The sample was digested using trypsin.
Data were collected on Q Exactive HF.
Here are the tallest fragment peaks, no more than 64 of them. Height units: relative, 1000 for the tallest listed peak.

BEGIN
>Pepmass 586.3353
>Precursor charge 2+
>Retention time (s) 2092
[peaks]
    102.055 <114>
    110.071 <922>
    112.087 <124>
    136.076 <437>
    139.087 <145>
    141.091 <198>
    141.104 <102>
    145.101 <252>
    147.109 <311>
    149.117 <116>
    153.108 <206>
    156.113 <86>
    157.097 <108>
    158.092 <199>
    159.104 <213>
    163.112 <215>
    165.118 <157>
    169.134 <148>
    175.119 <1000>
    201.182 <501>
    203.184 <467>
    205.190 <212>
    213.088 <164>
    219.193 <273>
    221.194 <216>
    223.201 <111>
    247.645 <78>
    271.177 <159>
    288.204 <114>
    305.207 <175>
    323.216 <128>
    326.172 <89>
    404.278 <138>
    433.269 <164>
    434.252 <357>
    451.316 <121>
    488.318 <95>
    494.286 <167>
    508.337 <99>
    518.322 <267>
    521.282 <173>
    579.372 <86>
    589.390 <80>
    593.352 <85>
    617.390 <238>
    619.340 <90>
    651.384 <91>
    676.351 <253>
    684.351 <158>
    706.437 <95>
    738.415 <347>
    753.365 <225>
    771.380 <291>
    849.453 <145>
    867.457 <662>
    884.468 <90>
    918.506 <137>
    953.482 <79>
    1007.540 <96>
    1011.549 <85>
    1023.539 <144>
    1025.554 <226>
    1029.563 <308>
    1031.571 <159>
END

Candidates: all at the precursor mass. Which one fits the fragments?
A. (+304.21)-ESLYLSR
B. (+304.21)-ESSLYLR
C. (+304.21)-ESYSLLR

C

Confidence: 99%
Peak annotations: 102.06 -> Imm-E | 112.09 -> Imm-R-NH3 | 136.08 -> Imm-Y | 158.09 -> y1-NH3 | 175.12 -> y1 | 271.18 -> y2-NH3 | 288.20 -> y2 | 434.25 -> b1 | 488.32 -> y4 | 521.28 -> b2 | 651.38 -> y5 | 684.35 -> b3 | 738.42 -> y6 | 753.37 -> b4-H2O | 771.38 -> b4 | 884.47 -> b5